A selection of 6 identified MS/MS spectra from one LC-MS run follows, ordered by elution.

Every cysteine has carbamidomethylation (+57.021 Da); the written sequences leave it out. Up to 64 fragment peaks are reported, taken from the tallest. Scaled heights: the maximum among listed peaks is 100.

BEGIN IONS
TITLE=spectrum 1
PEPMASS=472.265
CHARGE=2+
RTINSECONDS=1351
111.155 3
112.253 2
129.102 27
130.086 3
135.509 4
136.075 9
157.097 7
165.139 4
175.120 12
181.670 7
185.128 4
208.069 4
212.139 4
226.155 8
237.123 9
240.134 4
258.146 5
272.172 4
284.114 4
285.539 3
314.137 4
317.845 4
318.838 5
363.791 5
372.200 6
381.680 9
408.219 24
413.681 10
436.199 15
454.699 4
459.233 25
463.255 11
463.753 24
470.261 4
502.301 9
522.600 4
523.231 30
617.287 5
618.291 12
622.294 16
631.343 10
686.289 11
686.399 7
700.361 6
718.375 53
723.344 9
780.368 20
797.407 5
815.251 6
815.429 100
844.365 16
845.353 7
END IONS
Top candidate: KPSEVVRE (fairly confident, 95%)
Neutral mass: 942.515 Da
Order not fixed by the main ion series: V5-E8
Ions assigned: y4+ = 502.301, y5+ +E = 631.343, y6+ +S = 718.375, y7+ +P = 815.429, y7++ = 408.219, b2+ +KP = 226.155, y6-H2O+ = 700.361, prec-NH3++ = 463.753, internal PSE = 314.137
Probably mixed in: VGTYSGGM(+15.99)R [z=2] - b2+ = 157.097, y1+ = 175.120, b3+ = 258.146, y4+ = 436.199, y5+ = 523.231, y8+ = 844.365

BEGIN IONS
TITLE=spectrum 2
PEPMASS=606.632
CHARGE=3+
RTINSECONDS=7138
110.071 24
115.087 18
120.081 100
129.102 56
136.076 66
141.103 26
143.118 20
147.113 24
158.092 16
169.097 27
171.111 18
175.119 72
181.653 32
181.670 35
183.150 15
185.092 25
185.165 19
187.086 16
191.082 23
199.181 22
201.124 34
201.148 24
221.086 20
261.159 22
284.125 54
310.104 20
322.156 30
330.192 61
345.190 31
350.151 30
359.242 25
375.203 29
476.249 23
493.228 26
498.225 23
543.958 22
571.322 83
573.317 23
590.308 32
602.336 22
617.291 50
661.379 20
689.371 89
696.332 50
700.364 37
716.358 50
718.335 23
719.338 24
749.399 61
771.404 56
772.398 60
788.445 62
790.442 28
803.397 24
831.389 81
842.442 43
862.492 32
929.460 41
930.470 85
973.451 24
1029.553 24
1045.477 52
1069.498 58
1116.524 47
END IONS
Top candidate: IFVGNAFPFEGYTGGGGK (fairly confident, 90%)
Neutral mass: 1816.874 Da
Order not fixed by the main ion series: I1-F2, V3-A6, P8-E10, G11-Y12
Ions assigned: y1+ +K = 147.113, y5+ = 375.203, y6+ +T = 476.249, y8+ +GY = 696.332, y11+ +PFE = 1069.498, b2+ +IF = 261.159, b6+ = 602.336, b7+ +F = 749.399, y1-H2O+ = 129.102, F immonium = 120.081, Y immonium = 136.076

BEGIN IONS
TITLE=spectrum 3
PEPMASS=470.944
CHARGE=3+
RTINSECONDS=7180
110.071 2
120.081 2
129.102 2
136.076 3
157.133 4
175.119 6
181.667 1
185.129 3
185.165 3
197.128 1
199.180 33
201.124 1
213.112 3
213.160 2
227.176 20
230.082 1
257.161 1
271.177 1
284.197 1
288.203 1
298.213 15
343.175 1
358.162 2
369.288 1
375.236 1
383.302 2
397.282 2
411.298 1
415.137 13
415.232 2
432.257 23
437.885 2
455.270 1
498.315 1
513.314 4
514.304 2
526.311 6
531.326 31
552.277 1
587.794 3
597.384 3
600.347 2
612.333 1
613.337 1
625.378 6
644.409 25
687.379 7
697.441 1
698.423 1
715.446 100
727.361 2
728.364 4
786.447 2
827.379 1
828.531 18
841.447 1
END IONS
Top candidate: RGGIAAVVSSPLQR (fairly confident, 90%)
Neutral mass: 1409.810 Da
Order not fixed by the main ion series: R1-A5, P11-Q13
Ions assigned: y1+ +R = 175.119, y4+ +PLQ = 513.314, y4++ = 257.161, y5+ +S = 600.347, y6+ +S = 687.379, y7+ +V = 786.447, b5+ = 455.270, b6+ +A = 526.311, b7+ +V = 625.378, a6+ = 498.315, a7+ = 597.384

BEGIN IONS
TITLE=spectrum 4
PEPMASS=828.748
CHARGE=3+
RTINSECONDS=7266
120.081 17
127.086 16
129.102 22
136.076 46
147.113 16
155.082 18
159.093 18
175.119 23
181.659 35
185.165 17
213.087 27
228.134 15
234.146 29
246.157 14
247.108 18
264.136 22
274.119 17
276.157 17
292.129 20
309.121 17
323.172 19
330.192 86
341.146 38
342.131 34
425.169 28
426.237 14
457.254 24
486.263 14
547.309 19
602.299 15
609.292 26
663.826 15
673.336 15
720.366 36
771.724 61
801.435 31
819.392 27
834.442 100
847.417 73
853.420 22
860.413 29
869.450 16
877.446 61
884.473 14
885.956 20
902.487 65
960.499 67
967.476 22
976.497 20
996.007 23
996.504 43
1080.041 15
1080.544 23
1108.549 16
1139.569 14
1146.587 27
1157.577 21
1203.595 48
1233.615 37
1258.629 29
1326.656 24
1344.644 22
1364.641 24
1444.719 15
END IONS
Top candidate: GNPGPAGYGAVVWTADHSTVLAESK (confident, 98%)
Neutral mass: 2483.222 Da
Order not fixed by the main ion series: G1-N2, P5-A6, G9-V12, A15-D16, H17-V20, L21-E23
Ions assigned: y1+ +K = 147.113, y2+ +S = 234.146, y5+ +LAE = 547.309, y9++ = 486.263, y11+ +AD = 1157.577, y12+ +T = 1258.629, y13+ +W = 1444.719, y17++ = 885.956, y18++ +Y = 967.476, y19++ +G = 996.007, y21++ +PA = 1080.041, y22++ +G = 1108.549, y23+++ +P = 771.724, y1-H2O+ = 129.102, y11-H2O+ = 1139.569, y17-NH3++ = 877.446, b4-NH3+ = 309.121, internal GAV = 228.134, internal AGY = 292.129, internal PGPA = 323.172, Y immonium = 136.076, W immonium = 159.093, y19++ 13C = 996.504, y21++ 13C = 1080.544

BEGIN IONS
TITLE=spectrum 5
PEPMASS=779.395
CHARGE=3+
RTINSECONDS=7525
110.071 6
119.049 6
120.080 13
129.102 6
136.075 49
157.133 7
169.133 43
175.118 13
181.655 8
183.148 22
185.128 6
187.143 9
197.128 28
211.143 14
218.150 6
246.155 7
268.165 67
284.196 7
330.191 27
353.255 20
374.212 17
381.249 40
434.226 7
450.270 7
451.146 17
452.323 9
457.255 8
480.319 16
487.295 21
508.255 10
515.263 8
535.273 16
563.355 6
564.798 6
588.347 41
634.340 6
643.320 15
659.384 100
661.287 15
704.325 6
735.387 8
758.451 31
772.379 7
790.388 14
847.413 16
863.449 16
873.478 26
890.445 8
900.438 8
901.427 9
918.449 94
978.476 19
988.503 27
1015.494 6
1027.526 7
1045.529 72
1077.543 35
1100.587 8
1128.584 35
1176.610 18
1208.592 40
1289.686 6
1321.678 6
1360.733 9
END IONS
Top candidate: TLYHQFGAPLYGDDVATLQAR (confident, 99%)
Neutral mass: 2335.163 Da
Order not fixed by the main ion series: T1-H4
Ions assigned: y1+ +R = 175.118, y2+ +A = 246.155, y3+ +Q = 374.212, y4+ +L = 487.295, y5+ +T = 588.347, y6+ +A = 659.384, y6++ = 330.191, y7+ +V = 758.451, y8+ +D = 873.478, y9+ +D = 988.503, y10+ +G = 1045.529, y11+ +Y = 1208.592, y12+ +L = 1321.678, b4+ = 515.263, b5+ +Q = 643.320, b6+ +F = 790.388, b7+ +G = 847.413, b8+ +A = 918.449, b9+ +P = 1015.494, b9++ = 508.255, b10+ +L = 1128.584, b10++ = 564.798, y10-H2O+ = 1027.526, b2-H2O+ = 197.128, b6-H2O+ = 772.379, b8-H2O+ = 900.438, b8-NH3+ = 901.427, a2+ = 187.143, a10+ = 1100.587, internal PL-CO = 183.148, internal PL = 211.143, internal YGDD = 451.146, internal PLYGDD = 661.287, H immonium = 110.071, F immonium = 120.080, Y immonium = 136.075

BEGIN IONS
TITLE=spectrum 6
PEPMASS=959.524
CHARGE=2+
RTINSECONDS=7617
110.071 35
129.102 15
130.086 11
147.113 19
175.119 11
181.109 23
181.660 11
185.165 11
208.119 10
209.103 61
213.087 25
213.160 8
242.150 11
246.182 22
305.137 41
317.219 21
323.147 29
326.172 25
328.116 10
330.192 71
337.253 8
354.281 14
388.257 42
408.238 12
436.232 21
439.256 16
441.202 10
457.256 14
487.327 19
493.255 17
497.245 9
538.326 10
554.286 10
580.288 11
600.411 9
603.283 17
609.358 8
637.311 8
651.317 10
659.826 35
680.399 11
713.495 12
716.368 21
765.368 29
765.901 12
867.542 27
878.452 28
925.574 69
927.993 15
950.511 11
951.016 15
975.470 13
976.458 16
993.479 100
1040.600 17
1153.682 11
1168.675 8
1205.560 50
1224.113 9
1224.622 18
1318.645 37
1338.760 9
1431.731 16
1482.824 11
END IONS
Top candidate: HANLGSGQIDPDLLVAAVK (confident, 99%)
Neutral mass: 1917.033 Da
Order not fixed by the main ion series: H1-A2, P11-D12
Ions assigned: y1+ +K = 147.113, y2+ +V = 246.182, y3+ +A = 317.219, y4+ +A = 388.257, y5+ +V = 487.327, y6+ +L = 600.411, y7+ +L = 713.495, y9+ +PD = 925.574, y10+ +D = 1040.600, y11+ +I = 1153.682, y13+ +GQ = 1338.760, y15+ +GS = 1482.824, b2+ +HA = 209.103, b3+ +N = 323.147, b4+ +L = 436.232, b5+ +G = 493.255, b6+ +S = 580.288, b7+ +G = 637.311, b8+ +Q = 765.368, b9+ +I = 878.452, b10+ +D = 993.479, b10++ = 497.245, b12+ +PD = 1205.560, b12++ = 603.283, b13+ +L = 1318.645, b13++ = 659.826, b14+ +L = 1431.731, b14++ = 716.368, b15++ +V = 765.901, y1-H2O+ = 129.102, y1-NH3+ = 130.086, b3-H2O+ = 305.137, b10-H2O+ = 975.470, b10-NH3+ = 976.458, b13-NH3++ = 651.317, a2+ = 181.109, a4+ = 408.238, prec-NH3++ = 951.016, internal LV-CO = 185.165, internal DP = 213.087, internal LV = 213.160, internal QI = 242.150, internal IDP = 326.172, internal DPD = 328.116, internal PDLL = 439.256, internal IDPD = 441.202, internal PDLLV = 538.326, H immonium = 110.071

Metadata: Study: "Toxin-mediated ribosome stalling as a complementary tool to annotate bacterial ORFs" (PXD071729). Biological source: Mycobacterium tuberculosis H37Rv. The study uses induction of the ribosome-stalling toxin VapC4 in Mycobacterium tuberculosis to find newly synthesized proteins and help annotate open reading frames. A vapC4 expression plasmid was induced (or not) with anhydrotetracycline in a parental strain and a vapBC4 deletion strain, and nascent proteins were labelled and enriched. Cultures induced with anhydrotetracycline 36 h, labelled with azidohomoalanine 12 h; newly synthesized proteins captured on alkyne click-chemistry resin, on-column trypsin digestion; label-free LC-MS/MS on Orbitrap Eclipse. The proteins were cleaved with trypsin. The measurements were made on Orbitrap Eclipse.